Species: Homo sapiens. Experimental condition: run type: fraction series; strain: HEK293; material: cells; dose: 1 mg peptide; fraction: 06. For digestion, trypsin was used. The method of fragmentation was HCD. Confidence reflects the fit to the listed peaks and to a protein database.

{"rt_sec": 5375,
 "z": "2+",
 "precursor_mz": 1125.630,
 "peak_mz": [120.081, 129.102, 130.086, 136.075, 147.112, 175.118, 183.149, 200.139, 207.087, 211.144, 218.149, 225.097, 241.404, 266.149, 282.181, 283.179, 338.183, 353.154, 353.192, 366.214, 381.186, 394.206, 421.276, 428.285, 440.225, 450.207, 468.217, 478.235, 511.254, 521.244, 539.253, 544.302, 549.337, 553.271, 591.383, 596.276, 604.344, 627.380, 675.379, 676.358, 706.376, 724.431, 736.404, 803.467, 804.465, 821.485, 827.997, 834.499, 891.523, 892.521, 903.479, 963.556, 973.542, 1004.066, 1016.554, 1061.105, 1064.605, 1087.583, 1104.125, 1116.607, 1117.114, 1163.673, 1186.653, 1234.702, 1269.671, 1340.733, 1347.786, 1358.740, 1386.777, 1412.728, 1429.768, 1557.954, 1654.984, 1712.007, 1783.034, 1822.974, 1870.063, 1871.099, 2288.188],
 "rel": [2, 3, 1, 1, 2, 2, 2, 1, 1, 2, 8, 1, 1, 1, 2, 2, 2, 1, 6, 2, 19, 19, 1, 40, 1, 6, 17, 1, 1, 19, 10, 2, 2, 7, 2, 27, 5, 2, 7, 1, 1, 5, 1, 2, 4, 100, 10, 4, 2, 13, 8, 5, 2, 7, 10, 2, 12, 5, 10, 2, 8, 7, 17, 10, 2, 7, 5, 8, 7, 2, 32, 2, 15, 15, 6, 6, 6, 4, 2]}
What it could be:
1) (+43.01)-SLHSAGPPLLAVTAAPPAQPLAK	very high, 99%
Calculated mass: 2249.2532 Da; Bonds covered: 17 of 22; From protein: Bromodomain-containing protein 2 (BRD2, P25440); Residues whose order the peaks leave open: S1-L2, P7-L9, A18-Q19, P20-L21
Fragment assignments: 147.112 [y1] | 218.149 [y2] | 428.285 [y4] | 627.380 [y6] | 724.431 [y7] | 821.485 [y8] | 892.521 [y9] | 963.556 [y10] | 1064.605 [y11] | 1163.673 [y12] | 1234.702 [y13] | 1347.786 [y14] | 1654.984 [y17] | 827.997 [y17++] | 1712.007 [y18] | 1783.034 [y19] | 1870.063 [y20] | 1004.066 [y21++] | 381.186 [b3] | 468.217 [b4] | 539.253 [b5] | 596.276 [b6] | 1016.554 [b10] | 1087.583 [b11] | 544.302 [b11++] | 1186.653 [b12] | 1358.740 [b14] | 1429.768 [b15] | 1822.974 [b19] | 129.102 [y1-H2O] | 130.086 [y1-NH3] | 200.139 [y2-H2O] | 804.465 [y8-NH3] | 450.207 [b4-H2O] | 521.244 [b5-H2O] | 1340.733 [b14-H2O] | 706.376 [b15-H2O++] | 353.192 [a3] | 440.225 [a4] | 1117.114 [parent-NH3++] | 183.149 [int(PL-CO)] | 207.087 [int(HS-H2O)] | 211.144 [int(PL)] | 225.097 [int(HS)] | 266.149 [int(APP)] | 282.181 [int(PLA)] | 338.183 [int(LHS)] | 353.154 [int(HSAG)] | 394.206 [int(PPAQ)] | 421.276 [int(PPLL)] | 591.383 [int(PPLLAV)] | 604.344 [int(PPAQPL)]